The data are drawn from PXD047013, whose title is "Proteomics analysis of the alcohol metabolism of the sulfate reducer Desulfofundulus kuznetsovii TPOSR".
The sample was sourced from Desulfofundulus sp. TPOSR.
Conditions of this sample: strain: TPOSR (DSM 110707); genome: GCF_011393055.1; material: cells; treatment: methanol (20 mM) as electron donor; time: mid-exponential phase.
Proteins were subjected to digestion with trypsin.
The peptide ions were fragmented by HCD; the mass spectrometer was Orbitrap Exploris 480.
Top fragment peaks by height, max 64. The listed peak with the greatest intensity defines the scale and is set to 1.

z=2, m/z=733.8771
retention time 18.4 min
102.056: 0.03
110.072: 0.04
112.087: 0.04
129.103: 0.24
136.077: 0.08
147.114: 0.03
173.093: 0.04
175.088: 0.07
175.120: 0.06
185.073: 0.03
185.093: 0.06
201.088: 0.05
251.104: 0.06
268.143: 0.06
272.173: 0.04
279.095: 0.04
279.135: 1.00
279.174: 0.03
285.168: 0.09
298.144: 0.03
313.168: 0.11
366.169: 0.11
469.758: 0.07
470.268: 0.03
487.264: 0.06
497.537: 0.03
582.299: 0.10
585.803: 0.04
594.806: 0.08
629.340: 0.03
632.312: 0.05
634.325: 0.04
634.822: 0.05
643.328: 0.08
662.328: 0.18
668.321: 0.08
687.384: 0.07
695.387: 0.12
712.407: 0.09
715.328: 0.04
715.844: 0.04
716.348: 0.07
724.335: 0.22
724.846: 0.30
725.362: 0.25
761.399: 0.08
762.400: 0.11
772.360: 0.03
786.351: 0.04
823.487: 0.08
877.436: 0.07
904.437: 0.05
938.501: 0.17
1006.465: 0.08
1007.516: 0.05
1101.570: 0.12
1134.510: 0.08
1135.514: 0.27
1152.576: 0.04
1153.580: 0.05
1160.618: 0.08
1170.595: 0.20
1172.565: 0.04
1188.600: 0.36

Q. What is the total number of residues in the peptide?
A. It has 12 residues.

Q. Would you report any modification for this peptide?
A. Modifications to report: none.

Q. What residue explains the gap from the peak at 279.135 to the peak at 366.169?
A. Taking the difference yields 87.034, in agreement with serine (S), residue mass 87.032.

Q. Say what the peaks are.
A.
mz,ion
102.06,Imm-E
112.09,Imm-R-NH3
136.08,Imm-Y
173.09,int. AE-CO
185.09,int. SP
201.09,int. AE
251.10,int. YS
268.14,b(2)-NH3
279.14,y(2)
285.17,b(2)
366.17,y(3)
469.76,b(8)²⁺
582.30,b(5)
585.80,b(10)-H2O²⁺
594.81,b(10)²⁺
634.33,b(11)-H2O²⁺
634.82,b(11)-NH3²⁺
643.33,b(11)²⁺
695.39,b(6)
725.36,p-NH3²⁺
772.36,y(6)
823.49,b(7)
938.50,b(8)
1101.57,b(9)
1160.62,a(10)
1170.60,b(10)-H2O
1188.60,b(10)

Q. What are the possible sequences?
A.
  QRPAEIKDYSPY | fairly high

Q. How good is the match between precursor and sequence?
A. We calculate m/z 733.8673, so the error is +13.3 ppm.

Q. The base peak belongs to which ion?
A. m/z 279.135: y(2), the last 2 residues (PY), charge 1+.

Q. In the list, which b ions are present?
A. b2, b5, b6, b7, b8, b9, b10 and b11.